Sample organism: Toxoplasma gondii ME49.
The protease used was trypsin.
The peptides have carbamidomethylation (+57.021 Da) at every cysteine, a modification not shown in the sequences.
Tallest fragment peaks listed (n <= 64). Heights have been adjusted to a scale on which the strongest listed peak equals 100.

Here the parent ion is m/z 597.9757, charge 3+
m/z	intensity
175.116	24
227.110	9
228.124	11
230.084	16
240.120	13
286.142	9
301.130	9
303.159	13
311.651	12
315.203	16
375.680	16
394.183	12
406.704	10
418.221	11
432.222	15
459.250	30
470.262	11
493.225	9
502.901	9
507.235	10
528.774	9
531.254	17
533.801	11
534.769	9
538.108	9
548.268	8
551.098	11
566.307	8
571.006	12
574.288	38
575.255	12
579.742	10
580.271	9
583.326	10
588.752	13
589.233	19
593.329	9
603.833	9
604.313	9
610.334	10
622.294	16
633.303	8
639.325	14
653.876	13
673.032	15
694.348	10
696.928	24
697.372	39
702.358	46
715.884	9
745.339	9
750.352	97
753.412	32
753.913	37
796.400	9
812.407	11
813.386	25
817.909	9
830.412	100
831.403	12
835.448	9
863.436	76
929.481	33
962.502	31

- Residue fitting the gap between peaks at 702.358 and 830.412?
  That is a gap of 128.054, so it matches glutamine (Q) (residue mass 128.059).

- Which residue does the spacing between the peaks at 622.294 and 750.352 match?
  Peak-to-peak difference 128.058; matches glutamine (Q), residue mass 128.059.

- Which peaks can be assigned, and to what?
  y7	830.412
b6	750.352
b7	863.436
y6	702.358
y8	929.481
b8	962.502
y7-NH3	813.386
b6++	375.680
b5	622.294
b7++	432.222
b5++	311.651
b3	394.183
int. LDQL	470.262
y7-H2O	812.407
y7-H2O++	406.704

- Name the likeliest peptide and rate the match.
  HQQLDQLVQQDGVQR
Reliability: confident
Close rivals: nothing close